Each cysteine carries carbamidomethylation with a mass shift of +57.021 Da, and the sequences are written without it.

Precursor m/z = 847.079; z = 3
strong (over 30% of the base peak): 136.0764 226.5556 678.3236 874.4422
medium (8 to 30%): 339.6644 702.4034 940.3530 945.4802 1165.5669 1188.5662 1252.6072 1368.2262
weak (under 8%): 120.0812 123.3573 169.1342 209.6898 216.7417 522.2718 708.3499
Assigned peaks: 678.3236 y5; 339.6644 y5++; 874.4422 y7 +PV; 945.4802 y8 +A; 1165.5669 y10 +GY; 1252.6072 y11 +S; 1188.5662 b15; 522.2718 b7-H2O; 136.0764 imm. Y
First choice: VAAGGPSGGSYLGGGVSGYAPVPQRYD
Probability: 0.60
Could also be: anything else (prob. 0.40)
Precursor neutral mass: 2538.215 Da

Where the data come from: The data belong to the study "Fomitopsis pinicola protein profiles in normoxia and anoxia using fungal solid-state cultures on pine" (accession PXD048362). The sample is from Fomitopsis pinicola. Protease: trypsin. Acquisition instrument: Orbitrap Exploris 480.